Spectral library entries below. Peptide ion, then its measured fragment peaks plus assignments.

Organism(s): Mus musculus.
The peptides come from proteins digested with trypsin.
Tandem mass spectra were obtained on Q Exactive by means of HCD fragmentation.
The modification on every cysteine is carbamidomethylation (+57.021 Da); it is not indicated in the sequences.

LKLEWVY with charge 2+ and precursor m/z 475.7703
123.045	8	?
129.103	23	?
130.066	16	?
136.076	55	immonium Y
147.045	8	?
159.092	27	immonium W
165.055	68	?
182.082	100	y1
184.112	5	?
187.087	5	?
241.134	4	?
242.187	12	b2
243.134	10	?
246.171	6	?
252.172	4	?
256.167	4	?
258.161	16	?
270.184	3	?
279.208	3	?
281.150	7	y2
286.157	8	?
298.118	4	?
316.130	7	?
321.704	3	?
335.700	3	b5²⁺
337.261	3	b3-H2O
341.256	5	?
343.177	4	?
348.727	10	?
353.219	4	KLE-H2O internal
355.271	5	b3
362.724	4	?
369.252	4	?
371.232	9	KLE internal
384.195	3	?
399.225	12	?
411.246	4	?
415.199	7	EWV internal
429.214	30	LEW internal
442.246	3	?
453.272	4	?
454.215	3	?
484.316	8	b4
498.292	3	?
500.287	5	?
527.331	5	?
528.281	11	LEWV internal
538.362	11	?
557.310	15	KLEW internal
583.383	4	?
585.304	17	?
626.400	3	?
628.387	4	?
640.410	7	?
642.400	7	a5
652.383	9	b5-H2O
656.379	14	?
670.393	23	b5
684.372	11	?
724.446	4	?
725.461	3	?
741.469	8	a6
751.450	6	b6-H2O
769.463	19	b6
Confidence in the match: fairly confident

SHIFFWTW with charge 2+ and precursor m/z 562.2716
130.065	79	?
141.287	12	?
151.624	13	?
159.091	29	immonium W
160.430	11	?
165.600	12	?
170.060	18	?
172.030	12	?
183.260	12	?
188.070	90	?
188.177	14	?
205.097	40	y1
218.350	100	?
225.098	47	b2
258.978	12	?
274.167	14	?
274.185	13	?
306.146	22	y2
338.182	54	b3
392.149	13	?
485.247	14	b4
492.077	13	?
Confidence in the match: confident